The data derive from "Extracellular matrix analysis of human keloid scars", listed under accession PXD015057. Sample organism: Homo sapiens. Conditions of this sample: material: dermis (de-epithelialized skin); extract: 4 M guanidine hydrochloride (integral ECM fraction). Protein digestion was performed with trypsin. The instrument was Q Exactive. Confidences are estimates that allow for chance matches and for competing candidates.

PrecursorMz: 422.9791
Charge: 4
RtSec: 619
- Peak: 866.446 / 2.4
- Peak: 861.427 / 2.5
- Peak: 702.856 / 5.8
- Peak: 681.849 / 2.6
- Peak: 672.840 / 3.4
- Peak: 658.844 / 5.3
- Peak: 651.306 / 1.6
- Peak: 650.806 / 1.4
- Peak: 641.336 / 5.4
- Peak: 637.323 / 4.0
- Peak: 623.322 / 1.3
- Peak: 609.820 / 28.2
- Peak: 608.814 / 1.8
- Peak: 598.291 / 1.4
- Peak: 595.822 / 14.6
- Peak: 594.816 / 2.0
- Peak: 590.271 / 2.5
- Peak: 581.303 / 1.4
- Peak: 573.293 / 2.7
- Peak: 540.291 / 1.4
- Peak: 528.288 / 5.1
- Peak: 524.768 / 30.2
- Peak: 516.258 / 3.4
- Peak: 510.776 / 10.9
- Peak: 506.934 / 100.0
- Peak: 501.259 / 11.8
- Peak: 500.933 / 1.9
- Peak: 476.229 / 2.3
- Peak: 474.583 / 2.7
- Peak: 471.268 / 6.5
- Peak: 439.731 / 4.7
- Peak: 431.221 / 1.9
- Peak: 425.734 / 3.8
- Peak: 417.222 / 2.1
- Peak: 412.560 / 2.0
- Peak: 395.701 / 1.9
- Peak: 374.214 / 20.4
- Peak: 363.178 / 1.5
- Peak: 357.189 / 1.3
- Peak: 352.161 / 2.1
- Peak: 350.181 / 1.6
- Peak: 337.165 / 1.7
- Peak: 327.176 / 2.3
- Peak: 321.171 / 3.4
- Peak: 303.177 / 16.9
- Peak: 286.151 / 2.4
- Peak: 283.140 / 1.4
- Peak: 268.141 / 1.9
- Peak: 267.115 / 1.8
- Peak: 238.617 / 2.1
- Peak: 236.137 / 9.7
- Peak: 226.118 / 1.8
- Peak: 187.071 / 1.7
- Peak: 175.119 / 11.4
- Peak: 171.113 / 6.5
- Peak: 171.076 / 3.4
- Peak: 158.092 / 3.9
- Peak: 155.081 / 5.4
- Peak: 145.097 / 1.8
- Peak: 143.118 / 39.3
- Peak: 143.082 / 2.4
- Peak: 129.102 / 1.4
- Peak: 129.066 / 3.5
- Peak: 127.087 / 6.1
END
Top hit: GLPGERGRPGAP(ox)GPAGAR
Estimated confidence: 0.90
Molecular formula: C70H117N27O22; Calculated mass: 1687.8866 Da; Share of listed intensity explained: 68%; Backbone bonds with an ion: 11 of 17; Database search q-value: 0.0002; Protein: Collagen alpha-1(I) chain (COL1A1, P02452); Protein positions: 305-322; Organism: Homo sapiens; Observed mass: 1687.887 Da
Peak labels: 127.09 [internal-PG-CO] | 129.07 [internal-GA] | 143.08 [internal-P(ox)G-CO] | 143.12 [a2] | 155.08 [internal-PG] | 158.09 [y1-NH3] | 171.08 [internal-P(ox)G] | 171.11 [b2] | 175.12 [y1] | 187.07 [internal-GE] | 226.12 [internal-PGA] | 236.14 [y5++] | 283.14 [internal-GPAG] | 286.15 [y3-NH3] | 303.18 [y3] | 321.17 [y7++] | 357.19 [y4-NH3] | 374.21 [y4] | 412.56 [y13+++] | 471.27 [y5] | 474.58 [y15+++] | 506.93 [y16+++] | 528.29 [y6] | 540.29 [y12++] | 581.30 [b12++] | 609.82 [b13++] | 641.34 [y7] | 702.86 [y15-NH3++] | 866.45 [y10]